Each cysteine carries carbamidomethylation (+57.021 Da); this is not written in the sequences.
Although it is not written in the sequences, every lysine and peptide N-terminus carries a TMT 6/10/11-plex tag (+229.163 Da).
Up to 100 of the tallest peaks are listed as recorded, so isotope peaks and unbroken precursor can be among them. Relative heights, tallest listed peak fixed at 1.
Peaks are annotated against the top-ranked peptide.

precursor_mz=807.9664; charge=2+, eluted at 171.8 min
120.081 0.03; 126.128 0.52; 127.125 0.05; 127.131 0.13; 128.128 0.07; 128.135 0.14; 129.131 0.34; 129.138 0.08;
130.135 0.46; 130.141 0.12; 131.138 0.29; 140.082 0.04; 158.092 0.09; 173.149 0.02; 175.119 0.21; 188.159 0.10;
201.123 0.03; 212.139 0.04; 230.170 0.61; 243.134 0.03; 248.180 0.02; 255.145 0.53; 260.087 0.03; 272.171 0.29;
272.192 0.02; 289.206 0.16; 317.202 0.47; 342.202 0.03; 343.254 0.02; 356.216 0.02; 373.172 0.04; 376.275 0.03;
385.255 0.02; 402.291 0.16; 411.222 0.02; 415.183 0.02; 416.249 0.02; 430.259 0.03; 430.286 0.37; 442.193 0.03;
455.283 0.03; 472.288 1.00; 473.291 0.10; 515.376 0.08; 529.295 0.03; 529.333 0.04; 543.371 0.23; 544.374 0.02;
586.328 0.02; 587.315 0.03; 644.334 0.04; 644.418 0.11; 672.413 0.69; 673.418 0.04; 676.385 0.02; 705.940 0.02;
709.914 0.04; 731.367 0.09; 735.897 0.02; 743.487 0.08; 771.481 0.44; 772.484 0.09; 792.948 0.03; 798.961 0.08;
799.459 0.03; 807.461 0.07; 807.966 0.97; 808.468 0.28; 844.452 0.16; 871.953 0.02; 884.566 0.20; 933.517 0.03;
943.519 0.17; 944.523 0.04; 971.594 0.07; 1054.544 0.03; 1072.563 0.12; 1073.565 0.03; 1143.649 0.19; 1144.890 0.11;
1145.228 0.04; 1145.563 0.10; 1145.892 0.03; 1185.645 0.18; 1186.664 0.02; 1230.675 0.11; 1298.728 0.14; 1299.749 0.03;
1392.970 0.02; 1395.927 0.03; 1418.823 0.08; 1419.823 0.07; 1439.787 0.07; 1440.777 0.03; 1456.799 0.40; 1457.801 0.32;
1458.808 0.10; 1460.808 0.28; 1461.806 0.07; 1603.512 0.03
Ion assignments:
ion	m/z
y(1)+ +R	175.12
y(2)+ +P	272.17
y(3)+ +L	385.26
y(4)+ +S	472.29
y(5)+ +D	587.32
y(6)+ +G	644.33
y(7)+ +S	731.37
y(8)+ +L	844.45
y(9)+ +V	943.52
y(10)+ +E	1072.56
y(11)+ +L	1185.65
y(12)+ +L	1298.73
b(1)+ +S	317.20
b(2)+ +L	430.29
b(3)+ +L	543.37
b(4)+ +E	672.41
b(5)+ +V	771.48
b(6)+ +L	884.57
b(7)+ +S	971.59
b(9)+ +GD	1143.65
b(10)+ +S	1230.68
y(1)-NH3+	158.09
y(2)-NH3+	255.15
y(10)-H2O+	1054.54
a(1)+	289.21
a(2)+	402.29
a(3)+	515.38
a(4)+	644.42
a(5)+	743.49
p-H2O++	798.96
p++	807.97
LS internal	201.12
LE internal	243.13
SGD internal	260.09
LEV internal	342.20
LLE internal	356.22
LSGD internal	373.17
LLEV internal	455.28
intact tag	230.17
reporter	126.13
reporter	127.13
reporter	127.13
reporter	128.13
reporter	128.14
reporter	129.13
reporter	129.14
reporter	130.14
reporter	130.14
reporter	131.14
y(4)+ 13C	473.29
b(3)+ 13C	544.37
b(4)+ 13C	673.42
b(5)+ 13C	772.48
p-H2O++ 13C	799.46
p++ 13C	808.47
y(9)+ 13C	944.52
y(10)+ 13C	1073.57
Suggested sequence: SLLEVLSGDSLPR
P(correct): 0.99
Theoretical neutral mass: 1613.9191 Da
Intensity explained: 81%
Backbone bonds with an ion: 12 of 12
Protein: Plectin (PLEC, Q15149)
Organism: Homo sapiens

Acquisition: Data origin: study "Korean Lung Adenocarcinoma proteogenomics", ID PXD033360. This sample is of Homo sapiens origin. The sample: material: lung tissue; clinical group: never-smoker lung adenocarcinoma without EGFR or ALK alteration; extract: tryptic peptides, high-pH reversed-phase fraction, global proteome; fraction: 20. For digestion, trypsin was used. Recorded with HCD fragmentation (instrument: Q Exactive).